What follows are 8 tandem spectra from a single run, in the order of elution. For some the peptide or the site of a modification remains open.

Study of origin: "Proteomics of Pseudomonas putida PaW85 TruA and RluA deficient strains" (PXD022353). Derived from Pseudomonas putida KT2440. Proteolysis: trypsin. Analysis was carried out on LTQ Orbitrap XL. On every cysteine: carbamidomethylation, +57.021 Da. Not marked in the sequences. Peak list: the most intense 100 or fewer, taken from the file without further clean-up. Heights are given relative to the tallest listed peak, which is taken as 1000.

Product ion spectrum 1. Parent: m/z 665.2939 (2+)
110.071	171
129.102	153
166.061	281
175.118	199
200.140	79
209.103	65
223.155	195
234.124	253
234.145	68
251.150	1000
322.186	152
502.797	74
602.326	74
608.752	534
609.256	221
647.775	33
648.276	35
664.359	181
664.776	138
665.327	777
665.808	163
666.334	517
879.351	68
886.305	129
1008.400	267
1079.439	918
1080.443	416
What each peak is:
y1 +R 175.118
y7 879.351
y8 +E 1008.400
y9 +A 1079.439
y10++ +H 608.752
b2 +LH 251.150
b3 +A 322.186
a2 223.155
internal-HA 209.103
immonium H 110.071
y10++ 13C 609.256
y9 13C 1080.443
Ranking:
#1 LHAEDCTQAER (fairly confident, 90%)
Elemental formula: C52H84N18O21S

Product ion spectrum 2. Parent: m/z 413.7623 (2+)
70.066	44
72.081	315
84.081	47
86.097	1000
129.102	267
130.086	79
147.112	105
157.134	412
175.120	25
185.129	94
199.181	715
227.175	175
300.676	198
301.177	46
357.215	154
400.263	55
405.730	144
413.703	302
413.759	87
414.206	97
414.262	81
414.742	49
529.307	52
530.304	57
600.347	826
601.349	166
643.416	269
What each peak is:
y1 +R 175.120
y3 +KP 400.263
y4 +E 529.307
y5 +A 600.347
y5++ 300.676
y6++ +I 357.215
b2 +LI 227.175
a2 199.181
precursor++ 413.759
internal-IA-CO 157.134
internal-IA 185.129
immonium P 70.066
immonium K-NH3 84.081
immonium L/I 86.097
y5++ 13C 301.177
precursor++ 13C 414.262
y5 13C 601.349
Ranking:
#1 LIAEKPR (fairly confident, 90%)
Elemental formula: C37H67N11O10

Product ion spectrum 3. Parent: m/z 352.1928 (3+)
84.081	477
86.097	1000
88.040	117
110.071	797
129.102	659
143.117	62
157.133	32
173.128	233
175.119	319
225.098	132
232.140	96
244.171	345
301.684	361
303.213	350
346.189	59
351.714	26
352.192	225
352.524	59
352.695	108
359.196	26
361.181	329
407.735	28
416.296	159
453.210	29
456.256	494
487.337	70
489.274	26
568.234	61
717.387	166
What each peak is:
y1 +R 175.119
y2 +K 303.213
y6 717.387
y6++ 359.196
b2 +SH 225.098
precursor-H2O+++ 346.189
precursor+++ 352.192
immonium K-NH3 84.081
immonium L/I 86.097
immonium H 110.071
precursor+++ 13C 352.524
Ranking:
#1 SHISPTEKR (tentative, 50%)

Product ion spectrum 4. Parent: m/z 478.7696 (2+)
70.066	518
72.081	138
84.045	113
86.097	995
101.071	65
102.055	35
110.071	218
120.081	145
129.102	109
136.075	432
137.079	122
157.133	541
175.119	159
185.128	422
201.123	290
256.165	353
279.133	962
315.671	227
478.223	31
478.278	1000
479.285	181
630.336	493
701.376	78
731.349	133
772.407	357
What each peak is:
y1 +R 175.119
y5 630.336
y5++ 315.671
y6 +A 701.376
y7 +A 772.407
b2 +AL 185.128
b3 +A 256.165
a2 157.133
immonium P 70.066
immonium V 72.081
immonium L/I 86.097
Ranking:
#1 ALAAPCVVR (leaning, 80%)

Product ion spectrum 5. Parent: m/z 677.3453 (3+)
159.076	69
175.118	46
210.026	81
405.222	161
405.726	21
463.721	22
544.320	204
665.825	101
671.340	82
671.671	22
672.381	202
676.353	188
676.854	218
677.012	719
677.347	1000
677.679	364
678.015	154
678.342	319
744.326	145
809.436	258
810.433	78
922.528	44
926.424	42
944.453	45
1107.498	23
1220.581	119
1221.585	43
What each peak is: no assignments
Ranking: unknown

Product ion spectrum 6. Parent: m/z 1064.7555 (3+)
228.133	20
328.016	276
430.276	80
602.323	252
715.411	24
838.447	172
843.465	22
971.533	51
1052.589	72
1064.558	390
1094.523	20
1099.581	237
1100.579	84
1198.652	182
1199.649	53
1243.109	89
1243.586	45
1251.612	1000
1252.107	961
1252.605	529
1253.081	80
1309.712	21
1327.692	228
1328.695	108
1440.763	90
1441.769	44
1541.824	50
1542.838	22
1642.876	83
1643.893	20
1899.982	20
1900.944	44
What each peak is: no assignments
Ranking: no confident match
Part of the spectrum fits: VQGAETTLEVQQQLGDGVVR (2+, m/z 1064.05): b2 228.133, y4 430.276, y6 602.323, y7 715.411, y8 843.465, y9 971.533, y10 1099.581, y11 1198.652, y12 1327.692, y14 1541.824, y15 1642.876, y18 1899.982

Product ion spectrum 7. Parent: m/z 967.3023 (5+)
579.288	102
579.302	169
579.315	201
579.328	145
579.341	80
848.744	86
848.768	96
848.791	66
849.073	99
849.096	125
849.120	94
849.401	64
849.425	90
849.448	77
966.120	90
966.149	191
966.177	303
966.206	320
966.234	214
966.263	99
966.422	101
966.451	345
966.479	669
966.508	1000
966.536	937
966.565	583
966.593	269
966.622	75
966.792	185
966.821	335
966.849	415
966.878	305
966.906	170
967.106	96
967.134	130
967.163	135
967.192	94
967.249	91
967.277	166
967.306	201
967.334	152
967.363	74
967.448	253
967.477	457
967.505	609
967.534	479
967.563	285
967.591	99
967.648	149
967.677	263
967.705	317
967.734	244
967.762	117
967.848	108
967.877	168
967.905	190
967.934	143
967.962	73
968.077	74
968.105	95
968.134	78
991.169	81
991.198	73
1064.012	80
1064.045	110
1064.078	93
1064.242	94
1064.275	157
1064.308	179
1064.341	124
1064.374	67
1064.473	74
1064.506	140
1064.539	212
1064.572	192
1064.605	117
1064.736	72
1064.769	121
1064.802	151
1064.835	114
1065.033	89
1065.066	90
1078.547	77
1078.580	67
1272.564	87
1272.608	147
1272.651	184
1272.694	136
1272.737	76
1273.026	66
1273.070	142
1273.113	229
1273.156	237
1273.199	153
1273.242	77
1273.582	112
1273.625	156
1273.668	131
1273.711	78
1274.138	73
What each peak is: no assignments
Ranking: unknown

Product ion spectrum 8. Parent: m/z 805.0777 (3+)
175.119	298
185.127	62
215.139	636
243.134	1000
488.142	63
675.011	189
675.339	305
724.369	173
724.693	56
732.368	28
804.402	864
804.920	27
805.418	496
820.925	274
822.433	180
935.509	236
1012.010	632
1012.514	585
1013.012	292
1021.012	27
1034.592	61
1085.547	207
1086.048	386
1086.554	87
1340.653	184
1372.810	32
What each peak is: no assignments
Ranking: no reliable match